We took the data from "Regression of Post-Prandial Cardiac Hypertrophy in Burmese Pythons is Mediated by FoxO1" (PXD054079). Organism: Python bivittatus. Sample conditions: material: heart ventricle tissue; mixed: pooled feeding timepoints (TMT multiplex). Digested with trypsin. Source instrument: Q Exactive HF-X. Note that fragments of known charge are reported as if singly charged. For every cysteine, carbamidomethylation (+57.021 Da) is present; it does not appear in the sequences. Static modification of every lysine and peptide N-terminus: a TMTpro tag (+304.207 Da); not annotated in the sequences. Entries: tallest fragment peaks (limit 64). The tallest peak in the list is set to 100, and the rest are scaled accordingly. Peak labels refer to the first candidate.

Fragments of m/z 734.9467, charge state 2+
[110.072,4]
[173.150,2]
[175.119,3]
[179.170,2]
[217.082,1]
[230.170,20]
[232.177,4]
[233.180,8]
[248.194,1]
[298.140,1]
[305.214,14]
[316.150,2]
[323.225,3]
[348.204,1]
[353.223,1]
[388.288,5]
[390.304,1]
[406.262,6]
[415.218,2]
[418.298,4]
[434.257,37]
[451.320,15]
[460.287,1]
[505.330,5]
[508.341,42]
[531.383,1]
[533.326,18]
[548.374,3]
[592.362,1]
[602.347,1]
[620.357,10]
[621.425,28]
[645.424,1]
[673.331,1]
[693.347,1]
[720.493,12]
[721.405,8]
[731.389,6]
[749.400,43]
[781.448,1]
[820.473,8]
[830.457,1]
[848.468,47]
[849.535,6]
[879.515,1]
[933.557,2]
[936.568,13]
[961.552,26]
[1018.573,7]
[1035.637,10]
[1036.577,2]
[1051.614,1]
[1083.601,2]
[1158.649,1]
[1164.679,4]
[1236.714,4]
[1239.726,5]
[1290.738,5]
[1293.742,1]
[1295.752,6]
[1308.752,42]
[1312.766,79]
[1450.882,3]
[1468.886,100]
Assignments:
y1	451.320
y2	508.341
y3	621.425
y4	720.493
y5	849.535
y6	936.568
y7	1035.637
b1	434.257
b2	533.326
b3	620.357
b4	749.400
b5	848.468
b6	961.552
b7	1018.573
b3-H2O	602.347
b4-H2O	731.389
b5-H2O	830.457
a1	406.262
a2	505.330
a3	592.362
a4	721.405
a5	820.473
a6	933.557
precursor	1468.886
internal SE	217.082
internal VSE-H2O	298.140
internal VSE	316.150
internal VSEV	415.218
cleaved tag	305.214
Match: EVSEVIGK
Match probability: 0.99
Modifications: only the fixed ones
Chemical formula: C53[13C]14H115N11[15N]4O20
Calculated mass: 1467.8794 Da
Mass error: -0.4 ppm
Share of listed intensity explained: 67%
Bonds covered: 7 of 7
Protein: NLR family member X1 (NLRX1, A0A9F2R7V6)
Organism: Python bivittatus
Measured neutral mass: 1467.879 Da